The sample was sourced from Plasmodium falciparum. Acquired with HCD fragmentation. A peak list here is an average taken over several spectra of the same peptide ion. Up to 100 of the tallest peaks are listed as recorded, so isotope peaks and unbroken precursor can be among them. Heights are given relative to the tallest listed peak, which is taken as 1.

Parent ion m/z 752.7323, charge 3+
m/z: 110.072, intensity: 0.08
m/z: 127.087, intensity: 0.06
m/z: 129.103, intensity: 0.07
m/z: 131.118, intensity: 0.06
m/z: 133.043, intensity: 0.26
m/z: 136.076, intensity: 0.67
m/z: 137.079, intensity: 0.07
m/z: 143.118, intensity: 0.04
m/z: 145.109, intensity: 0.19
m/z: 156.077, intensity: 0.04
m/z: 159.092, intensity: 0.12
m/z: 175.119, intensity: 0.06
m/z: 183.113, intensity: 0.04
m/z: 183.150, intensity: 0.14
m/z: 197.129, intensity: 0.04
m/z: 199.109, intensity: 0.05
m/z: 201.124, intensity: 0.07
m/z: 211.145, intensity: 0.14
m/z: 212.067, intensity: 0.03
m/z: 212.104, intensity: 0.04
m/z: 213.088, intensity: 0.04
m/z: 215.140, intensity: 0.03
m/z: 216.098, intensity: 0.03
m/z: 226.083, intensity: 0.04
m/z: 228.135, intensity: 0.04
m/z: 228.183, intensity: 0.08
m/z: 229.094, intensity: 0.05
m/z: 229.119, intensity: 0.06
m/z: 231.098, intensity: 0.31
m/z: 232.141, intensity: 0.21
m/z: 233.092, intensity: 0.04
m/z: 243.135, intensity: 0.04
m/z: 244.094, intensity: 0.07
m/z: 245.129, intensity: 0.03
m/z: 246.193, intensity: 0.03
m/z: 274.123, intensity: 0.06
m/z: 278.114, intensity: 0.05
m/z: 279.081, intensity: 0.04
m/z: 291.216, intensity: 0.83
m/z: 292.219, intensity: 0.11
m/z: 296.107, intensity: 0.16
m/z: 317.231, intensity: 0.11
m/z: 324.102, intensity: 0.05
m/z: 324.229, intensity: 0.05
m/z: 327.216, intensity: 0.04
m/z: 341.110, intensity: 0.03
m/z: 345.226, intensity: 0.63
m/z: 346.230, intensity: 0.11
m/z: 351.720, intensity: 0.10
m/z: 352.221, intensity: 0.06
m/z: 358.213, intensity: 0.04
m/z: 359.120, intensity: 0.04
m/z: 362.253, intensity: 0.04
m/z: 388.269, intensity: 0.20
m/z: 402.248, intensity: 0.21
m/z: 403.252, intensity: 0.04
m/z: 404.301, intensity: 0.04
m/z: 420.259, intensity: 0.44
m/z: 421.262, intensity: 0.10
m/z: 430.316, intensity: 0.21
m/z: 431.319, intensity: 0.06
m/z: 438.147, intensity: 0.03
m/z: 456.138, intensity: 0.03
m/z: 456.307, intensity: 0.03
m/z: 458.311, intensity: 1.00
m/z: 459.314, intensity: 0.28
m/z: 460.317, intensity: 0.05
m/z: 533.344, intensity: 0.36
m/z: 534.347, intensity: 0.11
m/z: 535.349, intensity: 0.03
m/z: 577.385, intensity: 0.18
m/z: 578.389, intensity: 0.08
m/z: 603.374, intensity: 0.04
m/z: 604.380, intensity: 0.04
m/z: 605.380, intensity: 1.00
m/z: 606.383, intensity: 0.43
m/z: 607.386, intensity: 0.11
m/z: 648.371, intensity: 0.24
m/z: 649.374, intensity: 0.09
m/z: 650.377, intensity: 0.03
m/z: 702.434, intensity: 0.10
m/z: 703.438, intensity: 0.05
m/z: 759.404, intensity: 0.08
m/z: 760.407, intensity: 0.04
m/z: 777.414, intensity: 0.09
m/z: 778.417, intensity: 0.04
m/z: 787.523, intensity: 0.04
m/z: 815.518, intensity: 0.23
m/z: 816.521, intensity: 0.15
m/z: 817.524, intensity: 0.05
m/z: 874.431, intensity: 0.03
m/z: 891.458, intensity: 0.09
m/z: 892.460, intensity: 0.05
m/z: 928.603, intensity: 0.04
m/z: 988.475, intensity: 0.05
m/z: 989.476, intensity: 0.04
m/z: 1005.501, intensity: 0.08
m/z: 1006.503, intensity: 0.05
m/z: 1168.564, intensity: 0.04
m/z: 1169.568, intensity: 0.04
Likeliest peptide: [+144.1021]-SIIFPLLC[+57.0215]YNNEDIEK[+144.1021] (secure)
Mods: an iTRAQ 4-plex tag on the N-terminus, carbamidomethylation on C8 and an iTRAQ 4-plex tag on K16
Theoretical neutral mass: 2255.1751 Da
Order taken from the database: none
Ion assignments: {"133.043": "immonium C(cam)", "136.076": "immonium Y", "137.079": "immonium Y+i", "145.109": "tag ion", "183.150": "internal PL-CO", "201.124": "internal DI-CO", "211.145": "internal PL", "215.140": "internal IE-CO", "216.098": "internal NE-CO", "226.083": "internal NE-H2O", "229.094": "internal NN", "229.119": "internal DI", "232.141": "b1", "243.135": "internal IE", "244.094": "internal NE", "245.129": "internal FP", "274.123": "internal LC[+57.0215]", "278.114": "internal YN", "291.216": "y1", "292.219": "y1+i", "296.107": "internal C[+57.0215]Y-CO", "317.231": "a2", "324.102": "internal C[+57.0215]Y", "324.229": "internal PLL", "327.216": "b2-H2O", "341.110": "internal NED-H2O", "345.226": "b2", "346.230": "b2+i", "358.213": "internal IFP", "359.120": "internal NED", "402.248": "y2-H2O", "403.252": "y2-H2O+i", "420.259": "y2", "421.262": "y2+i", "430.316": "a3", "431.319": "a3+i", "438.147": "internal C[+57.0215]YN", "458.311": "b3", "459.314": "b3+i", "460.317": "b3+2i", "533.344": "y3", "534.347": "y3+i", "535.349": "y3+2i", "577.385": "a4", "578.389": "a4+i", "605.380": "b4", "606.383": "b4+i", "607.386": "b4+2i", "648.371": "y4", "649.374": "y4+i", "650.377": "y4+2i", "702.434": "b5", "703.438": "b5+i", "759.404": "y5-H2O", "760.407": "y5-H2O+i", "777.414": "y5", "778.417": "y5+i", "787.523": "a6", "815.518": "b6", "816.521": "b6+i", "817.524": "b6+2i", "874.431": "y6-NH3", "891.458": "y6", "892.460": "y6+i", "928.603": "b7", "988.475": "y7-NH3", "989.476": "y7-NH3+i", "1005.501": "y7", "1006.503": "y7+i", "1168.564": "y8", "1169.568": "y8+i"}